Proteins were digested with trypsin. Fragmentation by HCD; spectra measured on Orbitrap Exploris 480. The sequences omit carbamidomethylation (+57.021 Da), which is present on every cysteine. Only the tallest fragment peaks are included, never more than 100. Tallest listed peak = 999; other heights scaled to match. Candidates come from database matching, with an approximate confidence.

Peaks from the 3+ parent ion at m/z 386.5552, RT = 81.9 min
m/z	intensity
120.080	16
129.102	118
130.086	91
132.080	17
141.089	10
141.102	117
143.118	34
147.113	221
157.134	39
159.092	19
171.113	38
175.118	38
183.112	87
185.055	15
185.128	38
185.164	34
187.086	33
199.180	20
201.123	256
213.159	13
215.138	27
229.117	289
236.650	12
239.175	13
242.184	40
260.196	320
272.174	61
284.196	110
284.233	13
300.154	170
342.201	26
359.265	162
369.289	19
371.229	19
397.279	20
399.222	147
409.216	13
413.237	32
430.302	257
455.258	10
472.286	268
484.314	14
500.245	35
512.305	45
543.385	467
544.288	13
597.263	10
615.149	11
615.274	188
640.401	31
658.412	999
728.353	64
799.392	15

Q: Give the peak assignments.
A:
- y(1)+ +K, 147.113
- y(2)+ +L, 260.196
- y(3)+ +V, 359.265
- y(4)+ +A, 430.302
- y(5)+ +L, 543.385
- y(6)+ +D, 658.412
- b(4)+, 500.245
- b(5)+ +D, 615.274
- b(6)+ +L, 728.353
- b(7)+ +A, 799.392
- y(1)-H2O+, 129.102
- y(1)-NH3+, 130.086
- y(2)-H2O+, 242.184
- y(6)-H2O+, 640.401
- b(5)-H2O+, 597.263
- AV-CO internal, 143.118
- LA-CO internal, 157.134
- AV internal, 171.113
- LA internal, 185.128
- VL-CO internal, 185.164
- ID-CO internal, 201.123
- VL internal, 213.159
- ID internal, 229.117
- LAV internal, 284.196
- DLA internal, 300.154
- IDL internal, 342.201
- LAVL internal, 397.279
- DLAV internal, 399.222
- IDLA internal, 413.237

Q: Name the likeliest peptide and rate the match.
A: DDRIDLAVLK
Chance of being right: 99%

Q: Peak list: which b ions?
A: b4, b5, b6 and b7.

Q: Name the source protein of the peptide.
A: Protease DegQ (degQ, Q1MIA9, Rhizobium johnstonii), residues 135 to 144.